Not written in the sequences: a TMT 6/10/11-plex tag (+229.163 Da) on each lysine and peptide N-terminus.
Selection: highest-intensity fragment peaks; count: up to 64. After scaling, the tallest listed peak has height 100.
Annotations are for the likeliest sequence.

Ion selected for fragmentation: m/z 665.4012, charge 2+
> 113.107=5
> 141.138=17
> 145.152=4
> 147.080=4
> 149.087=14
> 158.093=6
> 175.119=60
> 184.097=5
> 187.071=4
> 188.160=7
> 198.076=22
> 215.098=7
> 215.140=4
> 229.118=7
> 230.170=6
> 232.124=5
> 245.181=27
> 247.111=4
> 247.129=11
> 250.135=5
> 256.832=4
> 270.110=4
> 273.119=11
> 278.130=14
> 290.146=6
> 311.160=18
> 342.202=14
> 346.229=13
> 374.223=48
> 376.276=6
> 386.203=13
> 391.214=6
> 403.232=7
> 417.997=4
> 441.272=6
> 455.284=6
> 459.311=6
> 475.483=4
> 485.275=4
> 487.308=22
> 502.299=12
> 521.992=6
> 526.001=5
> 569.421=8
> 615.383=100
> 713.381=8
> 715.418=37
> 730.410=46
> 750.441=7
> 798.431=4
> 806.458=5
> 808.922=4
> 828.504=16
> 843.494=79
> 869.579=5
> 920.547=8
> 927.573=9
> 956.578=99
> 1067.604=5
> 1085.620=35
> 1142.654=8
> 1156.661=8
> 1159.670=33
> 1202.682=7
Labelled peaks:
175.119: y1 +R
290.146: y2 +D
403.232: y3 +I
502.299: y4 +V
615.383: y5 +I
730.410: y6 +D
843.494: y7 +L
956.578: y8 +I
374.223: b2 +SG
487.308: b3 +I
715.418: b5 +LD
828.504: b6 +I
927.573: b7 +V
158.093: y1-17
273.119: y2-17
386.203: y3-17
485.275: y4-17
713.381: y6-17
346.229: a2
459.311: a3
229.118: int LD
342.202: int ILD
441.272: int LDIV
455.284: int ILDI
230.170: cleaved tag
Shortlist:
- SGILDIVIDR | toss-up
- SGILDIVDIR | long shot
The order of two neighbouring residues is in doubt.
Measured neutral mass: 1328.788 Da

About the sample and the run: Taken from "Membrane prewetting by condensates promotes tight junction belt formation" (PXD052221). The sample originates from Canis lupus familiaris. Sample details: strain: MDCK-II. The peptides result from digestion with trypsin. What were the spectra measured on? Orbitrap Fusion Lumos.